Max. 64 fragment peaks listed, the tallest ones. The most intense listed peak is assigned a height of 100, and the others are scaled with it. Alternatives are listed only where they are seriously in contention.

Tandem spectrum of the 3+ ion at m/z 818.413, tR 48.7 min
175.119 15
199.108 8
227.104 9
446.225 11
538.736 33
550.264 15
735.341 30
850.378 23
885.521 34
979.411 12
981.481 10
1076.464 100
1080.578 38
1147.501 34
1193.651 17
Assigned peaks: 175.119 [y1 +R]; 550.264 [y4 +PYD]; 735.341 [y7 +GGA]; 979.411 [y9 +ED]; 1076.464 [y10 +P]; 538.736 [y10 2+]; 1147.501 [y11 +A]; 1080.578 [b12]; 1193.651 [b13 +L]; 199.108 [internal PE-CO]; 227.104 [internal PE]
Peptide: GAKPGDLVDAGVLIAPEDGGAPYDR [90%]
PTMs: none; Formula: C107H169N29O37; Intensity explained: 80%; Cleavages seen: 8 of 24; Protein match: DNA primase (dnaG, A0A0H3CCD7); Location: 172-196; Protein's organism: Caulobacter vibrioides; Neutral mass: 2452.217 Da; Order taken from the database: G1-V12, E17-D18, G19-A21, P22-D24

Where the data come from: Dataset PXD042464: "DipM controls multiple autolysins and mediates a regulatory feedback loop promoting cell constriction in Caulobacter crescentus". The sample is from Caulobacter vibrioides. The sample: strain: NA1000 derivative; material: cells; extract: anti-FLAG co-immunoprecipitation after formaldehyde crosslinking. The digest was prepared with trypsin. The peptide ions were fragmented by HCD; the mass spectrometer was Q Exactive Plus.